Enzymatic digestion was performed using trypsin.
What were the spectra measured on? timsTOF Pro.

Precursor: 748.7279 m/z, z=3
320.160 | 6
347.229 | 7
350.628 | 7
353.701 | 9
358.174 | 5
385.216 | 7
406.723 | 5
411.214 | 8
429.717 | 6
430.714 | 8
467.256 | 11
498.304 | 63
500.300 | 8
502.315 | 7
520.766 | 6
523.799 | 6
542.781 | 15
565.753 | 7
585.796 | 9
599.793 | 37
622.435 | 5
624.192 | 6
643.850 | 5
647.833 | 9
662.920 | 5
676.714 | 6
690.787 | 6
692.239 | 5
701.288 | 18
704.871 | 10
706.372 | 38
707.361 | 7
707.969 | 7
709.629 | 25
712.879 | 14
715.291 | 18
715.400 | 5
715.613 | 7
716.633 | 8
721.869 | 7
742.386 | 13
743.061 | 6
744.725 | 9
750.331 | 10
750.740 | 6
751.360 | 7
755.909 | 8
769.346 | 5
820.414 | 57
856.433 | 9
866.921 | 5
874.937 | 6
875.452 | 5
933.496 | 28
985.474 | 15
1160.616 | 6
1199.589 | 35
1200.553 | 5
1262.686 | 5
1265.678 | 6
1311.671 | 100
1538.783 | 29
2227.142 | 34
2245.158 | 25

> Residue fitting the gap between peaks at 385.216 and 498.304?
The residue mass of leucine or isoleucine (L/I) is 113.084, which matches the gap of 113.088.

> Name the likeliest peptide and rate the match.
RLDIPM[+15.9949]DQVNLLNPDFLSK, probability 99%

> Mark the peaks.
y3: 347.23
int IPM[+15.9949]: 358.17
b3: 385.22
y8^2+: 467.26
b4: 498.30
y9^2+: 523.80
b9^2+: 542.78
b10^2+: 599.79
b11-NH3^2+: 647.83
int PM[+15.9949]DQVN: 701.29
y6: 706.37
b12^2+: 712.88
b6: 742.39
prec-NH3^3+: 743.06
y7: 820.41
b15-H2O^2+: 866.92
y8: 933.50
b8: 985.47
y10: 1160.62
b11: 1311.67
b13: 1538.78

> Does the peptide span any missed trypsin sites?
Yes; the enzyme missed 1, after R1.

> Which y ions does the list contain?
y3, y6, y7, y8, y9 and y10.

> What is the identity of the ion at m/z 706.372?
The peak at m/z 706.372 is the ion y6, which here means the last 6 residues (PDFLSK), charge 1+.